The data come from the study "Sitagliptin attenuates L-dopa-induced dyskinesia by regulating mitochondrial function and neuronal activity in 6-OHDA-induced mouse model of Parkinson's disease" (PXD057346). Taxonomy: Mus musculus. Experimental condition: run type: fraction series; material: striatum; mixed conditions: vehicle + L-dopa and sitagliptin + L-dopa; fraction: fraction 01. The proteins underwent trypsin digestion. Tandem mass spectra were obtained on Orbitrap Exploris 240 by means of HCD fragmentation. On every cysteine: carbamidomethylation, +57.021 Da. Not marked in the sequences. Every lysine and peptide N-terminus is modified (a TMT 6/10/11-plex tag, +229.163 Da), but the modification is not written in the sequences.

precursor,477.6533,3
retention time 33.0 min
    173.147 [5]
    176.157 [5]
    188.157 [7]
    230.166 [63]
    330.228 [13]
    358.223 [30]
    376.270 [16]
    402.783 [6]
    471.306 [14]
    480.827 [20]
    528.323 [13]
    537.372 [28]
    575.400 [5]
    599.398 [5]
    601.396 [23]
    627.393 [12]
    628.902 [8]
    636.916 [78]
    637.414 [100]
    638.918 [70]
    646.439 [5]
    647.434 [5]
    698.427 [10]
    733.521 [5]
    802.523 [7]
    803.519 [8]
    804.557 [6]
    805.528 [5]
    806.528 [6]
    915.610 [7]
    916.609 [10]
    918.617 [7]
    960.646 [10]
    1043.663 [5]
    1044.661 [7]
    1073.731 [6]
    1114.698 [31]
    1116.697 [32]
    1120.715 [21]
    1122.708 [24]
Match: QLGVAKK - almost certain
PTMs: only the fixed ones
Formula: C57[13C]12H122N13[15N]3O15
Calculated mass: 1429.9589 Da
Explained intensity: 35%
Taxon: Mus musculus
Observed mass: 1429.938 Da
Labelled peaks: 230.166: whole tag; 330.228: a1; 358.223: b1; 376.270: y1; 402.783: y3++; 471.306: b2; 480.827: y5++; 528.323: b3; 537.372: y6++; 599.398: a4; 627.393: b4; 698.427: b5; 733.521: y2; 804.557: y3; 960.646: y5; 1073.731: y6